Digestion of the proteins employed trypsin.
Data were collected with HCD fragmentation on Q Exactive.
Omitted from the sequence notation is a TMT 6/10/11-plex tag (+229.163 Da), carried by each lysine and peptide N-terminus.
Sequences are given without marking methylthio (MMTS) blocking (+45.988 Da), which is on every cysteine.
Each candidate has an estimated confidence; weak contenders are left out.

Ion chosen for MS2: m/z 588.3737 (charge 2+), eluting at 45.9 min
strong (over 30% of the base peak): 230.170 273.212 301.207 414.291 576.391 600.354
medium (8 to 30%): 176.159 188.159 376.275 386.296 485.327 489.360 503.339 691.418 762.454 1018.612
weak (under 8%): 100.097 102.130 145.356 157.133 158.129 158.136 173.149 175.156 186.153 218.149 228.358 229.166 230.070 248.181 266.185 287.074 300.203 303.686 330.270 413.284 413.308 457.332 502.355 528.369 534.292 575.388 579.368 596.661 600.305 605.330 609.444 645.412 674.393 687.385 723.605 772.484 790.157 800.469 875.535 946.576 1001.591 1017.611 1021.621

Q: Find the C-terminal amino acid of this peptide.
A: It is lysine (K).

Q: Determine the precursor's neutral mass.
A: From (m/z − 1.00728) × 2 we get 1174.733 Da.

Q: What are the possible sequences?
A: AIAN[Deamidated]SLK (0.99)

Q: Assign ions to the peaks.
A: y1 376.275, y2 489.360, y3 576.391, y4 691.418, y5 762.454, y6 875.535, b1 301.207, b2 414.291, b3 485.327, b4 600.354, b5 687.385, b6 800.469, y4-NH3 674.393, a1 273.212, a2 386.296, a3 457.332, precursor-H2O(2+) 579.368, tag ion 230.170

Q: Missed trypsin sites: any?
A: It has none.

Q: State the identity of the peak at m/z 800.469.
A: The peak at m/z 800.469 comes from b6, that is, the first 6 residues (AIANSL), charge 1+.

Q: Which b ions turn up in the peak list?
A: b1, b2, b3, b4, b5 and b6.